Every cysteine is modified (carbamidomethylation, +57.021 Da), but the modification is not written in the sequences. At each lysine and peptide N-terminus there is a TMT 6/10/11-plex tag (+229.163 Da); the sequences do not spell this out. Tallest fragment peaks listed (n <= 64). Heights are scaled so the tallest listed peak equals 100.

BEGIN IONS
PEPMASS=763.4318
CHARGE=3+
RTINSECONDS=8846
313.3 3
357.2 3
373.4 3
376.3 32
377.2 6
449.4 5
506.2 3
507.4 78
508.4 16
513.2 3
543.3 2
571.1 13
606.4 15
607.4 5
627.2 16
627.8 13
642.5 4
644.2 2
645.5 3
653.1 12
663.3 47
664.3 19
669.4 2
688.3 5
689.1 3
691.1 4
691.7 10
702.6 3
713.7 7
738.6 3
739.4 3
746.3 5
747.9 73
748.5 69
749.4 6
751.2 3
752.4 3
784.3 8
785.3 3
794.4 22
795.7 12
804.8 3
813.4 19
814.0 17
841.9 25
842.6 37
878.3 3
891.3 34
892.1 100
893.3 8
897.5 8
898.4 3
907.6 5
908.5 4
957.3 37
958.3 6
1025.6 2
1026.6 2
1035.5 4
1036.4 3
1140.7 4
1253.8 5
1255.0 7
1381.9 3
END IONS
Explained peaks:
- y1, 376.3
- y2, 507.4
- y3, 606.4
- y4, 663.3
- y5, 794.4
- y6, 907.6
- y7, 1035.5
- b3, 543.3
- b4, 642.5
- b6, 784.3
- b7, 897.5
- b8, 1025.6
- b9, 1140.7
- b9++, 571.1
- b10, 1253.8
- b10++, 627.2
- b11, 1381.9
- b11++, 691.7
- b12++, 747.9
- b13++, 813.4
- b14++, 841.9
- b15++, 891.3
- b16++, 957.3
- y1 iso1, 377.2
- y2 iso1, 508.4
- y3 iso1, 607.4
- y4 iso1, 664.3
- b6 iso1, 785.3
- b7 iso1, 898.4
- y7 iso1, 1036.4
Sequence: SPEVAALQDIQIMGVMK - 0.99
Modified residues: only the fixed ones
Elemental formula: C95[13C]8H176N22[15N]2O29S2
Monoisotopic mass: 2287.2686 Da
Error: +2.2 ppm
Intensity explained: 59%
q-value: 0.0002

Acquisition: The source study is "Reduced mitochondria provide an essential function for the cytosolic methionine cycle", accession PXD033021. The sample was obtained from Paratrimastix pyriformis. Sample details: material: cells; tmt channels: differential centrifugation subcellular fractions (LOPIT). enzyme=trypsin. Acquired on Orbitrap Fusion with CID. MS2 resolution: low (0.5 m/z tolerance).